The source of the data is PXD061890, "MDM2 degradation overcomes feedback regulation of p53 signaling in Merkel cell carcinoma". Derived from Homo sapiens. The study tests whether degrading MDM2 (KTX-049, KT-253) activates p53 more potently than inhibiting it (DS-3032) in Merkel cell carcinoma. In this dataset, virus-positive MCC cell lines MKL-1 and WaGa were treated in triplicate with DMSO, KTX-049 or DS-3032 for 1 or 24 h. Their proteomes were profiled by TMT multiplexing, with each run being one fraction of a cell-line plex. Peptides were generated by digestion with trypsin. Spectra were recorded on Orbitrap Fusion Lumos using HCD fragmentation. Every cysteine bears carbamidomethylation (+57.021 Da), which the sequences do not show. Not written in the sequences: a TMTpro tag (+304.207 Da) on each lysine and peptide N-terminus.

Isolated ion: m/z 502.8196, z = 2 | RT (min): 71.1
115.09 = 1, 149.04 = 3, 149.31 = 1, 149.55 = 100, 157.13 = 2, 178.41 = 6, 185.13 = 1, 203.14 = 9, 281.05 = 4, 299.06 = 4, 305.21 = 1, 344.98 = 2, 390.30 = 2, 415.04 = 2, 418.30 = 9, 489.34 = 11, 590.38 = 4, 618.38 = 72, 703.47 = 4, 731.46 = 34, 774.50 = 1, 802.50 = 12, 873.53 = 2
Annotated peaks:
  203.14 y2
  418.30 b1
  489.34 b2
  618.38 b3
  731.46 b4
  802.50 b5
  873.53 b6
  185.13 y2-H2O
  390.30 a1
  590.38 a3
  703.47 a4
  774.50 a5
  305.21 intact tag
Top hit: LAELAAL
Match confidence: low
Could also be: IAELAAL (low)
The I/L forms fit the peaks equally well.
Observed mass: 1003.625 Da